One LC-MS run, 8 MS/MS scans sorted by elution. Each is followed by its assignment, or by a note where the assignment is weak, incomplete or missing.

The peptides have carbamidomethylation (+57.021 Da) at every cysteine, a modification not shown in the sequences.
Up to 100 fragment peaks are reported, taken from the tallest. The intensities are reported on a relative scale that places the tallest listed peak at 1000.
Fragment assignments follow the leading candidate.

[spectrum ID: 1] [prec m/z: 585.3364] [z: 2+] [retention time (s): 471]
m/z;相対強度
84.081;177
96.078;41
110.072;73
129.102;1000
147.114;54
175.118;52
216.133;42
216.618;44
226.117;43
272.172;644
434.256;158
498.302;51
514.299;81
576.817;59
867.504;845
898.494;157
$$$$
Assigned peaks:
175.12	y1
272.17	y2
514.30	y4
867.50	y7
434.26	y7(2+)
498.30	y8(2+)
898.49	b8
576.82	p-NH3(2+)
216.13	SK internal
226.12	PQ internal
84.08	immonium K-NH3
Top candidate: SSKPQKLEPR, 95%
Bond coverage: 5 of 9
Measured neutral mass: 1168.658 Da
Stretches of unproven order: P4-K6, L7-E8

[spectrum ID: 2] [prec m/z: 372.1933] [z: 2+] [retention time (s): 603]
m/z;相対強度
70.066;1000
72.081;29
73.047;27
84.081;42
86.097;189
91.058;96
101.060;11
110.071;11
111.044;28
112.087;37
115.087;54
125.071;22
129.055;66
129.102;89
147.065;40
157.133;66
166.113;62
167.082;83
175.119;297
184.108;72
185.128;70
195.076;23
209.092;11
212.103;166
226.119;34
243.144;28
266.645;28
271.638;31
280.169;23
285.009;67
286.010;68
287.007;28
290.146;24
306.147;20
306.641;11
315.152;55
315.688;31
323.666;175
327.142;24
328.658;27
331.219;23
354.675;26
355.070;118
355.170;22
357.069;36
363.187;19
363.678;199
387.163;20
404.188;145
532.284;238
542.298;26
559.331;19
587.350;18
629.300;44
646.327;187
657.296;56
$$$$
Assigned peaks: -
Top candidate: no reliable match
Measured neutral mass: 742.372 Da

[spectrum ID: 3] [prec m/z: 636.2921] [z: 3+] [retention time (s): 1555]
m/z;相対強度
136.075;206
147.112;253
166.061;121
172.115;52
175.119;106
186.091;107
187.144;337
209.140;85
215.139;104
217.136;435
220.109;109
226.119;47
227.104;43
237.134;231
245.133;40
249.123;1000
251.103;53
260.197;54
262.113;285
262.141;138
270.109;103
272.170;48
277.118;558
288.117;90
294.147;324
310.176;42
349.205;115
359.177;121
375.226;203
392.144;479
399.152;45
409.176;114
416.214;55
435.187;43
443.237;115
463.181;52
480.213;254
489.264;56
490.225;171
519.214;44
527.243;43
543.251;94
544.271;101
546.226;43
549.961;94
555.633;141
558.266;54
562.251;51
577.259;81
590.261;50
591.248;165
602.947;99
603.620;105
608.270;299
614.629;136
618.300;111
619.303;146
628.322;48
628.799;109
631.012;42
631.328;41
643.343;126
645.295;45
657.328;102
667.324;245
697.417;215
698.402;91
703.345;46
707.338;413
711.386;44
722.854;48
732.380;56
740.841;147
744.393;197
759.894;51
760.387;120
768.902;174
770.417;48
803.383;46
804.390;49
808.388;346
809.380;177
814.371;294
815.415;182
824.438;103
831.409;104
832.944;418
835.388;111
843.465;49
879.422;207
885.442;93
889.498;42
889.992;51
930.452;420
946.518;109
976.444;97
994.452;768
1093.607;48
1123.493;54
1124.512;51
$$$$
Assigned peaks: -
Top candidate: unknown
Measured neutral mass: 1905.854 Da
Some peaks fit a peptide that may have been co-isolated: VHLENM[Oxidation]GSHDIVDGNPR, 3+, precursor 635.96. Ions: y1 175.12, b2 237.13, y2 272.17, y4 443.24, y5 558.27, y6 657.33, y7 770.42, y8 885.44

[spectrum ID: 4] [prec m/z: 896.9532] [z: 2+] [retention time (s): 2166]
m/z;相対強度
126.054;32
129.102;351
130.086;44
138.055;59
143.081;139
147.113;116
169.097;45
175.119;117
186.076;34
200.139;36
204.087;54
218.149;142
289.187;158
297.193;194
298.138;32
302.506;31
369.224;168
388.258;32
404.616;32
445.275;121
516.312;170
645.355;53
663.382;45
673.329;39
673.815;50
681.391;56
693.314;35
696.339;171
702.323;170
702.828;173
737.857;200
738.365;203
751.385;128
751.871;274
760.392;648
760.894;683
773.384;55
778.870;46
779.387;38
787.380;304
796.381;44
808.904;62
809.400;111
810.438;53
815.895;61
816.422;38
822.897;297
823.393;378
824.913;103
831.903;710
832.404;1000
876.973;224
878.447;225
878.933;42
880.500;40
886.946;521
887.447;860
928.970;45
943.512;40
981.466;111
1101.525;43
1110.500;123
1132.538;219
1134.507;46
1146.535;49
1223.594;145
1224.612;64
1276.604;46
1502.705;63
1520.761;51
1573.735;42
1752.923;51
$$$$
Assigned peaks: -
Top candidate: no peptide assigned
Measured neutral mass: 1791.892 Da

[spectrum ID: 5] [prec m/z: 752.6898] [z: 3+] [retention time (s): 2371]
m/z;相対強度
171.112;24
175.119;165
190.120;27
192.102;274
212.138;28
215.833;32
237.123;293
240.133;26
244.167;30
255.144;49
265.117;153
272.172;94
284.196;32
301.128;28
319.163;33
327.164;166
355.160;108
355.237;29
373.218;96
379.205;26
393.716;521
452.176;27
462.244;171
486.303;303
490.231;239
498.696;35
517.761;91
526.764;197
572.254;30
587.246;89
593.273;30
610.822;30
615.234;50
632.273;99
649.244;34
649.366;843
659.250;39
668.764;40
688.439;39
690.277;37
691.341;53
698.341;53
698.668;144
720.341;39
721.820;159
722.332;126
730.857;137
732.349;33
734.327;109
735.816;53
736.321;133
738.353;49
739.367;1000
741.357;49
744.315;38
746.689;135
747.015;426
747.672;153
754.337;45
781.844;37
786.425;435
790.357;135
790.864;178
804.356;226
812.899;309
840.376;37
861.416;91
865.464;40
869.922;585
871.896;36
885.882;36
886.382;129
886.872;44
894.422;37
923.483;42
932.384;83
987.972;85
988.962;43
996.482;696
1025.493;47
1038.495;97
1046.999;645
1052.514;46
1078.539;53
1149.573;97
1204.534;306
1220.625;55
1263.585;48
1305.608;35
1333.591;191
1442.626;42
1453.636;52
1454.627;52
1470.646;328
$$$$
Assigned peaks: -
Top candidate: unknown
Measured neutral mass: 2255.048 Da

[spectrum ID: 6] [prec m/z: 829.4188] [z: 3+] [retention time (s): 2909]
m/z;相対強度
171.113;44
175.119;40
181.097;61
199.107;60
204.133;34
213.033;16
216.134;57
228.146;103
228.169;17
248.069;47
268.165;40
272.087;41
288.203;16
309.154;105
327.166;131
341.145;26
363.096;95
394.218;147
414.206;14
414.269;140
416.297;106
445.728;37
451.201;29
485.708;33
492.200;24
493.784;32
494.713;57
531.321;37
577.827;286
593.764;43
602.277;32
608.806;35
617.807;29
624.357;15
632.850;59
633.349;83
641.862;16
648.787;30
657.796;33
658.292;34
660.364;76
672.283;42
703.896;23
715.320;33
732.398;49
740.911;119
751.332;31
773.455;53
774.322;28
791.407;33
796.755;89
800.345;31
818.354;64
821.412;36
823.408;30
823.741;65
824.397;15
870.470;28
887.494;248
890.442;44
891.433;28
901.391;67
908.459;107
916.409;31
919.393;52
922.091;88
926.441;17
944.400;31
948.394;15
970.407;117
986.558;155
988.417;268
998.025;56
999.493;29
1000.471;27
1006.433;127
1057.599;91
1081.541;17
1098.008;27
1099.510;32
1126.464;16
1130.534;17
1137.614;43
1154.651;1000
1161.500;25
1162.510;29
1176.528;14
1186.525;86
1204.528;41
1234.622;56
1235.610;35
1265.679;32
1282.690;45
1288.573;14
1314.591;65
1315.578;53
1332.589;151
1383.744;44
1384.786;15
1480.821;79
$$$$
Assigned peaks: -
Top candidate: not identified
Measured neutral mass: 2485.235 Da

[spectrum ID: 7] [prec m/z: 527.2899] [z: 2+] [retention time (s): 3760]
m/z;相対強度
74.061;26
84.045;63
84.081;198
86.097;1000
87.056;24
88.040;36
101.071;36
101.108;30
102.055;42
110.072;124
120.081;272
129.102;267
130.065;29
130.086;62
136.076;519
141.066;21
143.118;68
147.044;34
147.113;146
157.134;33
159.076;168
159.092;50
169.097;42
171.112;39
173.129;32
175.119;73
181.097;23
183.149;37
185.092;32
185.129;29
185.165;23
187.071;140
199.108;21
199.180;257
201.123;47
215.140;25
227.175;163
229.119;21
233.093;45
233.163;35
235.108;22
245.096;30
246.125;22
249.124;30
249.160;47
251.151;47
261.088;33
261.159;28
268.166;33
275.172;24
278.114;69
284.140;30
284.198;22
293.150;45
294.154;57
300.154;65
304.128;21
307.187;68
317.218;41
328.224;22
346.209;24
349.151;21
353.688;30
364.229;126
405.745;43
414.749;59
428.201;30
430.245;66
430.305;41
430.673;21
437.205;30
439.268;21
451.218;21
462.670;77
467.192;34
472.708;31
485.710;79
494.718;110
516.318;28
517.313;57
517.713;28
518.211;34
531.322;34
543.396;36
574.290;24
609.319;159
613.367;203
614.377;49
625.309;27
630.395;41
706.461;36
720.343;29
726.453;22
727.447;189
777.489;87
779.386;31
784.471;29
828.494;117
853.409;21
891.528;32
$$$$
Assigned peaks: -
Top candidate: unknown
Measured neutral mass: 1052.565 Da
Some peaks fit a peptide that may have been co-isolated: LITPLTLQR, 2+, precursor 527.84. Ions: y1 175.12, b2 227.18, b3 328.22, y4 517.31, y5 630.40, y6 727.45, y7 828.49

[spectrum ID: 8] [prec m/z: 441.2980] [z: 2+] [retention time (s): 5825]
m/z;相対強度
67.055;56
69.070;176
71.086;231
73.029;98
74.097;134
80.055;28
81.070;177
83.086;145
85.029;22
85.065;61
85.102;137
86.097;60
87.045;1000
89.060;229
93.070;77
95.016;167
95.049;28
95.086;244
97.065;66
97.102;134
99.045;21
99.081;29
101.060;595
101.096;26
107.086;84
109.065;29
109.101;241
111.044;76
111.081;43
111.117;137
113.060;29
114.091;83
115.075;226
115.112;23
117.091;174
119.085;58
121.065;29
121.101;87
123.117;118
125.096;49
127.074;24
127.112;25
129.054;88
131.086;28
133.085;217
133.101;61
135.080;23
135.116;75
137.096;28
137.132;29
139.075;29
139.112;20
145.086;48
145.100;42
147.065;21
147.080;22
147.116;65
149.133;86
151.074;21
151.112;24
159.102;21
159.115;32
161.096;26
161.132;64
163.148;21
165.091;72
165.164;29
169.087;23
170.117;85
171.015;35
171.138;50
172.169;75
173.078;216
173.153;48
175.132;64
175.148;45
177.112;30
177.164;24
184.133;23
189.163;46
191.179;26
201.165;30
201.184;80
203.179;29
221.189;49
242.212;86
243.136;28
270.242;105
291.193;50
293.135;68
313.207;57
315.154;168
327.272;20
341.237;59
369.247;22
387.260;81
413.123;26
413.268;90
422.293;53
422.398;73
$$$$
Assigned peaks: -
Top candidate: no reliable match
Measured neutral mass: 880.581 Da

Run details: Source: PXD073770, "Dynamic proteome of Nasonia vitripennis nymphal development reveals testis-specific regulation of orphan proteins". The sample derives from Nasonia vitripennis. Digestion enzyme: trypsin. Mass spectrometer: Q Exactive HF.